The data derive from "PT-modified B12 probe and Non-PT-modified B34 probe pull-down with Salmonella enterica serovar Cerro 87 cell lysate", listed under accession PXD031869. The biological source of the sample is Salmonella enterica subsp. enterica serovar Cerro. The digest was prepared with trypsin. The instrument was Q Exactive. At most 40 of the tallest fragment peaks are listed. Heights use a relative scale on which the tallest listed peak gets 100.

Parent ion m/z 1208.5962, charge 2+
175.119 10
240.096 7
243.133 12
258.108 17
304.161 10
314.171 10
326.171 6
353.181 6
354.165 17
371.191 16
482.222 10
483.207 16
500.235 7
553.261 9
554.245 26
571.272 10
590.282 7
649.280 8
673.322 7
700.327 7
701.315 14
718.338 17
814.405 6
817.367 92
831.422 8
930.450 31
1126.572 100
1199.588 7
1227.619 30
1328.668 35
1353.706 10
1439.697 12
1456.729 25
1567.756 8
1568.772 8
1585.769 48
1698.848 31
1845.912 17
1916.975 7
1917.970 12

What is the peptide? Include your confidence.
QELEAFIEQTTPVLPASEEER [confident, 99%]

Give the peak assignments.
175.119 -> y1 +R; 304.161 -> y2 +E; 649.280 -> y5 +SEE; 817.367 -> y7 +PA; 930.450 -> y8 +L; 1126.572 -> y10 +PV; 1227.619 -> y11 +T; 1328.668 -> y12 +T; 1456.729 -> y13 +Q; 1585.769 -> y14 +E; 1698.848 -> y15 +I; 1845.912 -> y16 +F; 258.108 -> b2 +QE; 371.191 -> b3 +L; 500.235 -> b4 +E; 571.272 -> b5 +A; 718.338 -> b6 +F; 831.422 -> b7 +I; 1439.697 -> y13-NH3; 1567.756 -> y14-H2O; 240.096 -> b2-H2O; 353.181 -> b3-H2O; 354.165 -> b3-NH3; 482.222 -> b4-H2O; 483.207 -> b4-NH3; 553.261 -> b5-H2O; 554.245 -> b5-NH3; 700.327 -> b6-H2O; 701.315 -> b6-NH3; 1199.588 -> p-H2O++; 243.133 -> EL internal; 314.171 -> LEA internal; 1568.772 -> y14-H2O isotope

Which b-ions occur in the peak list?
b2, b3, b4, b5, b6 and b7.

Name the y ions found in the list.
y1, y2, y5, y7, y8, y10, y11, y12, y13, y14, y15 and y16.

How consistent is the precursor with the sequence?
m/z calculated: 1208.5976. Resulting error: -1.1 ppm.

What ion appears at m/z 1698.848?
m/z 1698.848: y15, the last 15 residues (IEQTTPVLPASEEER), charge 1+.